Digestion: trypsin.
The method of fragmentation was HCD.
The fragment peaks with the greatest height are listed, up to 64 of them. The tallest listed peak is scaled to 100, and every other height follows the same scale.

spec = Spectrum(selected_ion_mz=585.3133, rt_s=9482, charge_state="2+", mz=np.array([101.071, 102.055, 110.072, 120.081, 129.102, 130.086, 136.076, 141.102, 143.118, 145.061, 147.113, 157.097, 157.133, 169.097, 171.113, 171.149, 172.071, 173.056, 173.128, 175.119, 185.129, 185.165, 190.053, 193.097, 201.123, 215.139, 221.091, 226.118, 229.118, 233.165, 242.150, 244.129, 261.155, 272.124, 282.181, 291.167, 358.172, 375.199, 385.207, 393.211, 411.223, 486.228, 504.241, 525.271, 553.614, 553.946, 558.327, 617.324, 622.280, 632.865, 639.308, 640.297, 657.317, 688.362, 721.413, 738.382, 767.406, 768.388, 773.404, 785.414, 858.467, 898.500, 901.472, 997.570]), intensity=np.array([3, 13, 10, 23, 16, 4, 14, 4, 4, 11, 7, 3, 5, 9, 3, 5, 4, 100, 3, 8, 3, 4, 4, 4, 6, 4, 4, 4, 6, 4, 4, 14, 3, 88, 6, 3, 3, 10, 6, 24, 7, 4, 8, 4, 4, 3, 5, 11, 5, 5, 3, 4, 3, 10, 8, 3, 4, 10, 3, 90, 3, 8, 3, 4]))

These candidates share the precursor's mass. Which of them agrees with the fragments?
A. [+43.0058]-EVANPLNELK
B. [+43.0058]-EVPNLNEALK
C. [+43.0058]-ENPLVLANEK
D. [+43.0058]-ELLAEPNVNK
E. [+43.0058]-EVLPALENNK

[+43.0058]-EVLPALENNK (E). Series b and y, matched ions: 5 for A, 5 for B, 3 for C, 4 for D and 13 for E.

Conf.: very high
Identified fragments: b1 at 173.056, y7 at 785.414, b2 at 272.124, y7(2+) at 393.211, y1-18 at 129.102, a2 at 244.129, imm. E at 102.055, a1 at 145.061, y5 at 617.324, y3 at 375.199, y6 at 688.362, y7-17 at 768.388, internal PA at 169.097, y8 at 898.500, y4 at 504.241, y1 at 147.113, internal PALE at 411.223, b3 at 385.207, internal LPA at 282.181, internal AL-28 at 157.133, y1-17 at 130.086, y4-18 at 486.228, internal PA-28 at 141.102, y7-18 at 767.406, y9 at 997.570, internal PALENN at 639.308, y2 at 261.155, internal AL at 185.129, y3-17 at 358.172